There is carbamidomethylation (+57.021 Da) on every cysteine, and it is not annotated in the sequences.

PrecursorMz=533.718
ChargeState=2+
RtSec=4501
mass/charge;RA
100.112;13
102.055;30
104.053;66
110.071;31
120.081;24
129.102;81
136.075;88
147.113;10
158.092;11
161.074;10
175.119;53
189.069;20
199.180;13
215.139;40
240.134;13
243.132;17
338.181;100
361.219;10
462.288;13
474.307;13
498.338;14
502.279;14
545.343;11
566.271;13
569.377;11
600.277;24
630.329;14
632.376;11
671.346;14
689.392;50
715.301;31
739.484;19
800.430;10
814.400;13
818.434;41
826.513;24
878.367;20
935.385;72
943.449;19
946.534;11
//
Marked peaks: [(338.181, "y2"), (136.075, "immonium Y"), (935.385, "y7"), (104.053, "immonium M"), (175.119, "y1"), (715.301, "y5"), (120.081, "immonium F"), (600.277, "y4"), (878.367, "y6"), (189.069, "b2"), (158.092, "y1-NH3"), (161.074, "a2")]
Rank 1: MGYDFDYR
Reliability: 0.99
Monoisotopic mass: 1065.4226 Da
Cleavages seen: 6 of 7
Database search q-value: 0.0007
Order not fixed by the main ion series: F5-D6
Likely also present: GSPSGLAPILR, 2+, precursor 534.31. Ions: y4 498.338, y5 569.377, y7 739.484, y8 826.513

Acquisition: Organisms in this study: Mus musculus and Rattus norvegicus. Experimental condition: material: brain membrane fraction; treatment: none (input membranes); method: Q Exactive HF-X, HCD top25. Digestion enzyme: trypsin. Fragment ions were generated by HCD.